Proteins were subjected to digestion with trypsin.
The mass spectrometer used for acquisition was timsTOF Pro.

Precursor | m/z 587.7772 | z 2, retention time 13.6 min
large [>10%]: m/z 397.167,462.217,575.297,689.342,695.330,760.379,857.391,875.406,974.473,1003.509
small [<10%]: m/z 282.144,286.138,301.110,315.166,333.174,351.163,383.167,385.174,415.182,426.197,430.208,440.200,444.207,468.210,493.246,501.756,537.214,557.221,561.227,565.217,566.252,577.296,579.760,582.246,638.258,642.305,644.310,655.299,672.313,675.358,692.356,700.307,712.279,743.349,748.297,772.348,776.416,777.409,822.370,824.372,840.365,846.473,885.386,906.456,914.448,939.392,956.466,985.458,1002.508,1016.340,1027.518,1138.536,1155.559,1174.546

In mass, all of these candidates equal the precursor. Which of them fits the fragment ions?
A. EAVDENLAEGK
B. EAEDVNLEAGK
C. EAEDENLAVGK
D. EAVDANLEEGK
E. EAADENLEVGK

Result: D, EAVDANLEEGK.

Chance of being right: 0.99
Peak assignments:
* 333.174 = y3
* 462.217 = y4
* 575.297 = y5
* 689.342 = y6
* 760.379 = y7
* 875.406 = y8
* 974.473 = y9
* 415.182 = b4
* 315.166 = y3-H2O
* 444.207 = y4-H2O
* 672.313 = y6-NH3
* 743.349 = y7-NH3
* 857.391 = y8-H2O
* 956.466 = y9-H2O
* 282.144 = b3-H2O
* 397.167 = b4-H2O
* 468.210 = b5-H2O
* 582.246 = b6-H2O
* 695.330 = b7-H2O
* 824.372 = b8-H2O
* 1174.546 = prec
* 286.138 = internal AVD
* 301.110 = internal DAN